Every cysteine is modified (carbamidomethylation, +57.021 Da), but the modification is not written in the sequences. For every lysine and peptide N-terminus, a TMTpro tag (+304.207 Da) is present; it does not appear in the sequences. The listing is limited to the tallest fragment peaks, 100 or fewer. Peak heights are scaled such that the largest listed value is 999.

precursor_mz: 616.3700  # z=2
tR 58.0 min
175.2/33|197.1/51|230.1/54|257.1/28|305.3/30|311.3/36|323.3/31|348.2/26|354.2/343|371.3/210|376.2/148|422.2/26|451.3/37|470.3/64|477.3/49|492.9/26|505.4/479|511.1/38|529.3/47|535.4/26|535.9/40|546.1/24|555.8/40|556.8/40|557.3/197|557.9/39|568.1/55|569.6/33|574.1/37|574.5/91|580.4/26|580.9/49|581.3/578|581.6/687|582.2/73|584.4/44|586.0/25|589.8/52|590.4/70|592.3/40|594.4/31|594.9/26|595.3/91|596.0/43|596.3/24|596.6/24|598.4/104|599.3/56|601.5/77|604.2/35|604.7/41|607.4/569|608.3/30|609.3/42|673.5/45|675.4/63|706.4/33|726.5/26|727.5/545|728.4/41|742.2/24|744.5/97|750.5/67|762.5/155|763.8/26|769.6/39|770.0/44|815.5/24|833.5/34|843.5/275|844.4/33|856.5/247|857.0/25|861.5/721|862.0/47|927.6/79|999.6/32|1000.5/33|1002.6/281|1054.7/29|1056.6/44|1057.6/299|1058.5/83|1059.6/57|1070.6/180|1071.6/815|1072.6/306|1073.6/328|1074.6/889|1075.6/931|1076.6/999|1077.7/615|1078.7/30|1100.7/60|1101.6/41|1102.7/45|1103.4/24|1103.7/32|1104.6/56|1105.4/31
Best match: AELGSVPVR [99%]
Mods: only the fixed ones
Mass error: -0.2 ppm
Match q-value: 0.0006
Protein match: Anhydro-N-acetylmuramic acid kinase (anmK, A0A291QKE1)
Residues: 306-314
Organism: Streptomyces formicae
What each peak is: [(175.2, "y1"), (371.3, "y3"), (470.3, "y4"), (557.3, "y5"), (727.5, "y7"), (856.5, "y8"), (376.2, "b1"), (505.4, "b2"), (675.4, "b4"), (762.5, "b5"), (861.5, "b6"), (1057.6, "b8"), (354.2, "y3-NH3"), (744.5, "b5-H2O"), (843.5, "b6-H2O"), (348.2, "a1"), (477.3, "a2"), (590.4, "a3"), (833.5, "a6"), (607.4, "p-H2O++"), (728.4, "y7 iso1"), (844.4, "b6-H2O iso1"), (1058.5, "b8 iso1")]

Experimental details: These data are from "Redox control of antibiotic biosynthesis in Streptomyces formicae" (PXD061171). Source organism: Streptomyces formicae. Protease for the digest: trypsin. Run on Orbitrap Eclipse, fragmented with CID. Expect fragment mass errors of up to 0.5 m/z.